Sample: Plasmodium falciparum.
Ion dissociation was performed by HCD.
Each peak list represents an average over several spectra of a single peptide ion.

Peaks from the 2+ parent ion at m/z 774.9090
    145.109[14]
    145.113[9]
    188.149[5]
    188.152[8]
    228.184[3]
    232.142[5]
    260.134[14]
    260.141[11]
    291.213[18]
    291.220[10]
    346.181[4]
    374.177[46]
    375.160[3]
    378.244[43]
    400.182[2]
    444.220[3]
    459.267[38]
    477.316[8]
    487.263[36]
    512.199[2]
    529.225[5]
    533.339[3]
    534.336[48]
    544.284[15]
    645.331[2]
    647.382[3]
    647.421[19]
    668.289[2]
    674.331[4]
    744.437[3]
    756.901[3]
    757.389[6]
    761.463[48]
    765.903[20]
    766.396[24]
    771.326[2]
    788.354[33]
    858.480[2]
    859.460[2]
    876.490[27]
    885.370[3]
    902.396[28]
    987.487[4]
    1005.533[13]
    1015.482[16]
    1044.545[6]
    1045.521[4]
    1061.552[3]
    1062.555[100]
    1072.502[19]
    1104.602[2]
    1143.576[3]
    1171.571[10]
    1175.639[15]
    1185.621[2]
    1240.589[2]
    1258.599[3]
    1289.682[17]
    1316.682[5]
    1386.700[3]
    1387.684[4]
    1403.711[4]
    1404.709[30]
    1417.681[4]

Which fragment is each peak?
1062.555	y(9)
534.336	y(4)
761.463	y(6)
374.177	b(2)
378.244	y(2)
459.267	a(3)
487.263	b(3)
788.354	b(6)
902.396	b(7)
876.490	y(7)
766.396	prec-NH3^2+
765.903	prec-H2O^2+
647.421	y(5)
1072.502	b(9)
291.213	y(1)
1289.682	y(11)
1015.482	b(8)
1175.639	y(10)
544.284	b(4)
145.109	cleaved tag
260.134	b(1)
1005.533	y(8)
1171.571	b(10)
477.316	y(3)
1044.545	y(9)-H2O
232.142	a(1)
987.487	a(8)
346.181	a(2)
1045.521	y(9)-NH3
1258.599	b(11)
1143.576	a(10)
885.370	b(7)-NH3
744.437	y(6)-NH3
858.480	y(7)-H2O
400.182	DNLG internal
859.460	y(7)-NH3
771.326	b(6)-NH3
1240.589	b(11)-H2O

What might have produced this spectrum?
(+144.10)-DNIGEDNLGVSK(+144.10) - 99%

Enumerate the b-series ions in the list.
b1, b2, b3, b4, b6, b7, b8, b9, b10 and b11.

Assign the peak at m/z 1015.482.
The annotation at m/z 1015.482 is b(8), which stands for the first 8 residues (DNIGEDNL), charge 1+.

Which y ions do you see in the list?
y1, y2, y3, y4, y5, y6, y7, y8, y9, y10 and y11.